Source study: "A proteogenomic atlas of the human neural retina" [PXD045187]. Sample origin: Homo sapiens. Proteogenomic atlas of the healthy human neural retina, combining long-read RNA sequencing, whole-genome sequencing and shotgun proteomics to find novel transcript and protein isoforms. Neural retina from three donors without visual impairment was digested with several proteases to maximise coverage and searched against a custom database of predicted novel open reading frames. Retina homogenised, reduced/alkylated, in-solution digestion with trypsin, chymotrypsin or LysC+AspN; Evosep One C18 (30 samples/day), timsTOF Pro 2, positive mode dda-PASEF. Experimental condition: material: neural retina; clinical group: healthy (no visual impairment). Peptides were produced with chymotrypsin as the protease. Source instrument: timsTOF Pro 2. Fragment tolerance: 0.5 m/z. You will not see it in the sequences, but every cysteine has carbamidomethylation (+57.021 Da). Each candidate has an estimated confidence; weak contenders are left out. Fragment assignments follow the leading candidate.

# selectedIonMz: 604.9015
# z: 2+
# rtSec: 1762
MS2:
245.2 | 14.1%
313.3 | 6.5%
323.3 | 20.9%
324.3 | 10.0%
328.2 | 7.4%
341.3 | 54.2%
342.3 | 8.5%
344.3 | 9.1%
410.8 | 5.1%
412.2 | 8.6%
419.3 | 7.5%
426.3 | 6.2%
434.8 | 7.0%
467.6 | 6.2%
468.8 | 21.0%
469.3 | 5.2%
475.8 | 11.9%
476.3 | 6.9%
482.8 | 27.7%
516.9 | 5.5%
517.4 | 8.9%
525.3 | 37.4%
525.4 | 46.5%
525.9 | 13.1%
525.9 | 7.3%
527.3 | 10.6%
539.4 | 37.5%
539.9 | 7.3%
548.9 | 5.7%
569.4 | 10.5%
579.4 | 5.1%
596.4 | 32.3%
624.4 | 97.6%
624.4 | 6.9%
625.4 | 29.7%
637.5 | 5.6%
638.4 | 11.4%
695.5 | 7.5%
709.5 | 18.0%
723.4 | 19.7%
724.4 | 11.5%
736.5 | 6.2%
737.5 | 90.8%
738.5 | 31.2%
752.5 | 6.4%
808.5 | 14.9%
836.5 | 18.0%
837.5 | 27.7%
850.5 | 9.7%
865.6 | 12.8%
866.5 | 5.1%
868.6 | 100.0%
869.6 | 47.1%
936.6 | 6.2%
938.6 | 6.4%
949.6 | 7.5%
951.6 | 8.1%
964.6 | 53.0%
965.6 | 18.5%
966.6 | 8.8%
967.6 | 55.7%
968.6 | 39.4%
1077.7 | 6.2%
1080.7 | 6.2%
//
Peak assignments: y2 = 245.2, a3 = 313.3, b3-H2O = 323.3, b3 = 341.3, y3 = 344.3, y8++ = 434.8, b9++ = 482.8, b10++ = 539.4, b6 = 637.5, b7 = 752.5, a8 = 837.5, y8-H2O = 850.5, b8 = 865.6, b8 iso1 = 866.5, y8 = 868.6, y8 iso1 = 869.6, a9 = 936.6, y9-H2O = 949.6, b9 = 964.6, b9 iso1 = 965.6, y9 = 967.6, y9 iso1 = 968.6, b10 = 1077.7, y10 = 1080.7
Possible identities:
* KIVPAKDLVLL: 99%
Chemical formula: C58H105N13O14
Bonds covered: 8 of 10
Protein: Microtubule-associated protein 4 (MAP4, P27816)
Species: Homo sapiens
Order not fixed by the main ion series: P4-K6